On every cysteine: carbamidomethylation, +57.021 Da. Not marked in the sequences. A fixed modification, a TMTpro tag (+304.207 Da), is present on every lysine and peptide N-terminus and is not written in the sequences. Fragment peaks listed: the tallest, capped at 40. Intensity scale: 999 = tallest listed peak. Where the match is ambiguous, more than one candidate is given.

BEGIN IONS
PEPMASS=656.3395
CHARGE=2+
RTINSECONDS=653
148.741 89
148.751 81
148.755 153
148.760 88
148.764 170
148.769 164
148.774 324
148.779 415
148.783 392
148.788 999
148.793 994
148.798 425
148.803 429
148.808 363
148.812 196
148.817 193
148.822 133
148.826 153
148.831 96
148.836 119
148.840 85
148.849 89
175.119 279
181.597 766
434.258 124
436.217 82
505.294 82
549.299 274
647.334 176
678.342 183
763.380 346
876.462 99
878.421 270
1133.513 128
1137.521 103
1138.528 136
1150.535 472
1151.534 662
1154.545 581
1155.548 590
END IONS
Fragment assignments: 175.12 is y1 +R | 436.22 is y4 +SSS | 549.30 is y5 +I | 678.34 is y6 +E | 878.42 is y8 +AE | 434.26 is b1 +E | 505.29 is b2 +A | 763.38 is b4 +EE | 876.46 is b5 +I | 647.33 is parent-H2O++
Shortlist:
1) EAEEISSSR - 99%
Matched intensity: 17%; Backbone bonds with an ion: 6 of 8; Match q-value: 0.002; Observed mass: 1310.664 Da

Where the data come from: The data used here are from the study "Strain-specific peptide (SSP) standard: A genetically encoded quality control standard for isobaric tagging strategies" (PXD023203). Sample from Mus musculus. Recorded for this sample: material: liver; mixed channels: liver from 8 mouse strains (129S1/SvImJ, A/J, C57BL/6J, CAST/EiJ, NOD/ShiLtJ, NZO/HlLtJ, PWK/PhJ, WSB/EiJ). Proteins were subjected to digestion with trypsin. Setup: Orbitrap Eclipse, HCD.